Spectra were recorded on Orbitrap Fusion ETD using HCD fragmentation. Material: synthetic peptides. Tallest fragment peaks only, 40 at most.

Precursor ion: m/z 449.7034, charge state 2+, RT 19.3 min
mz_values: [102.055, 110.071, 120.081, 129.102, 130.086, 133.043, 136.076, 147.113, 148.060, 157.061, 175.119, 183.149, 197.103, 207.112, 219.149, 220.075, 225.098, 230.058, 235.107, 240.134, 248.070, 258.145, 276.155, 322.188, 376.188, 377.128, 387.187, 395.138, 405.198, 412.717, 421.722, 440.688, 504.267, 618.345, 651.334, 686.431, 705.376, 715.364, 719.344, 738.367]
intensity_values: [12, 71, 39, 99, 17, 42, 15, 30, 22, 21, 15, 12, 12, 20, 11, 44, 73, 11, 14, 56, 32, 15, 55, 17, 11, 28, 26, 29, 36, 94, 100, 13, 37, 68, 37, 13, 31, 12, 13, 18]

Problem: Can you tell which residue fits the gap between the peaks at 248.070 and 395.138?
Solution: The spacing comes out at 147.068. That corresponds to phenylalanine (F), residue mass 147.068.

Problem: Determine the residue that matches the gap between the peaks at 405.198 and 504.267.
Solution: Subtraction gives 99.069, which matches the residue mass of valine (V) (99.068).

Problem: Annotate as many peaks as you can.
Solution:
148.060 → y(1)+
276.155 → y(2)+
405.198 → y(3)+
504.267 → y(4)+
651.334 → y(5)+
738.367 → y(6)+
248.070 → b(2)+
395.138 → b(3)+
258.145 → y(2)-H2O+
387.187 → y(3)-H2O+
230.058 → b(2)-H2O+
377.128 → b(3)-H2O+
133.043 → a(1)+
220.075 → a(2)+
376.188 → int. FVE
102.055 → immonium E
120.081 → immonium F

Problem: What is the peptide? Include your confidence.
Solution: C(cam)SFVEKE [99%]